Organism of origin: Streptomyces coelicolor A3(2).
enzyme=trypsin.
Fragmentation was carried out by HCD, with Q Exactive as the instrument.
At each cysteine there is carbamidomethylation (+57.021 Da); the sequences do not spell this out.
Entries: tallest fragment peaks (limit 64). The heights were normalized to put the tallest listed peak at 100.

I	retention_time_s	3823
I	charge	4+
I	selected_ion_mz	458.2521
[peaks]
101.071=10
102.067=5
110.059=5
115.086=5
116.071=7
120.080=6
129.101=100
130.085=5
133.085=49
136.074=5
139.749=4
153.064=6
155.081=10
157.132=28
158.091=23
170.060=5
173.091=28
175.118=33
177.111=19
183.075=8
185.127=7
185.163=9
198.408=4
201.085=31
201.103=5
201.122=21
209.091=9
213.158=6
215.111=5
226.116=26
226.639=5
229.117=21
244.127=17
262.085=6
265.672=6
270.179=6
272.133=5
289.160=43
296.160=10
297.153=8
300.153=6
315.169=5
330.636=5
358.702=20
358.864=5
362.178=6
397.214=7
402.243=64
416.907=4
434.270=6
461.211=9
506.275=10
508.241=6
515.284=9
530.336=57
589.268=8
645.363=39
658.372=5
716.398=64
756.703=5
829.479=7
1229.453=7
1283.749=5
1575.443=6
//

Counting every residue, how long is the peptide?
Its length is 17 residues.

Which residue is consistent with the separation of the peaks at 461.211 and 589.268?
Spacing 128.057 -> glutamine (Q), residue mass 128.059.

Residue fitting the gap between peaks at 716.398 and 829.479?
For a gap of 113.081, the match is leucine or isoleucine (L/I), with residue mass 113.084.

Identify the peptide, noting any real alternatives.
M[Oxidation]NKAQLVEAIADKLGGR
Probability correct: 0.99

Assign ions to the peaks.
101.071 [immonium Q] | 157.132 [int(AI-CO)] | 158.091 [y1-NH3+] | 173.091 [int(EA-CO)] | 175.118 [y1+] | 183.075 [int(EA-H2O)] | 185.127 [int(AI)] | 185.163 [int(LV-CO)] | 201.085 [int(EA)] | 201.122 [int(VE-CO)] | 213.158 [int(LV)] | 215.111 [y2-NH3+] | 229.117 [int(VE)] | 244.127 [int(DK)] | 262.085 [b2+] | 265.672 [y5++] | 272.133 [y3-NH3+] | 289.160 [y3+] | 300.153 [int(VEA)] | 358.702 [y7++] | 362.178 [a3+] | 397.214 [b4-CH4SO+] | 402.243 [y4+] | 461.211 [b4+] | 506.275 [y10-H2O++] | 515.284 [y10++] | 530.336 [y5+] | 589.268 [b5+] | 645.363 [y6+] | 716.398 [y7+] | 829.479 [y8+]

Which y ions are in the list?
y1, y3, y4, y5, y6, y7, y8 and y10.

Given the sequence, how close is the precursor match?
By calculation the m/z is 458.2530, which means an error of -2.0 ppm.